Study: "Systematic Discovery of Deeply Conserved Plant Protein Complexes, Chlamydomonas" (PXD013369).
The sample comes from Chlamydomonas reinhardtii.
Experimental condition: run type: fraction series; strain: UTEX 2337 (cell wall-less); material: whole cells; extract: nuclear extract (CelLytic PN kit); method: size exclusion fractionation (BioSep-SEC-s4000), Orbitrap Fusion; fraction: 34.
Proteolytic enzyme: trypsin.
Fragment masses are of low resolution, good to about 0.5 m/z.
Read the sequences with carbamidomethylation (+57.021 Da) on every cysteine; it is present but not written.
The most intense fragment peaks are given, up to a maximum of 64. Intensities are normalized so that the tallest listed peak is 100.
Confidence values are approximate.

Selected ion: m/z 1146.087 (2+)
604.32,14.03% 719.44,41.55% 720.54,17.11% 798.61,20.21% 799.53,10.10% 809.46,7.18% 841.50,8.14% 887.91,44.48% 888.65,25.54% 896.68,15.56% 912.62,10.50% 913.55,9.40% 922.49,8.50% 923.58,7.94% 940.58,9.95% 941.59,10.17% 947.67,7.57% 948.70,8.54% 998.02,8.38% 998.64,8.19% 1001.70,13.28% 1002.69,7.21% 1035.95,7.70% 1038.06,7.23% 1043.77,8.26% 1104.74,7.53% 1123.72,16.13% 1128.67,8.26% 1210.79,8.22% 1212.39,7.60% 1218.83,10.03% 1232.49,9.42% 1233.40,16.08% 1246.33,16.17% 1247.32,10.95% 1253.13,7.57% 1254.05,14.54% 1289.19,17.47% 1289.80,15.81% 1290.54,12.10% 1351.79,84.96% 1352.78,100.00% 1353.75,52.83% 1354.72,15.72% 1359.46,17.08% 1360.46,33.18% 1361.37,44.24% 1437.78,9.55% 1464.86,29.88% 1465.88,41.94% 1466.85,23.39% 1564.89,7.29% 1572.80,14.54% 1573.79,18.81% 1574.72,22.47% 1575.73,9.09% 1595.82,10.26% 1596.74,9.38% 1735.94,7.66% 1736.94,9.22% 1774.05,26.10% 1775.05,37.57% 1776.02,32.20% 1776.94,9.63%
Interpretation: MTEGVPLVIPEVNPEAMSHIK (90%)
Formula: C101H167N25O31S2 | Calculated mass: 2290.1701 Da | Intensity explained: 19% | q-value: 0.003 | From protein: aspartate-semialdehyde dehydrogenase (CHLRE_09g389689v5, A8J173) | Residues: 131-151 | Taxon: Chlamydomonas reinhardtii | Measured neutral mass: 2290.159 Da | Residues whose order the peaks leave open: M1-V5, P6-V8, P10-K21
Interpreted peaks:
ion	m/z
b8-H2O	809.46
y16 2+	887.91
y8 or a9	912.62
b9-H2O	922.49
b9	940.58
y12	1351.79
y13	1464.86
y16	1774.05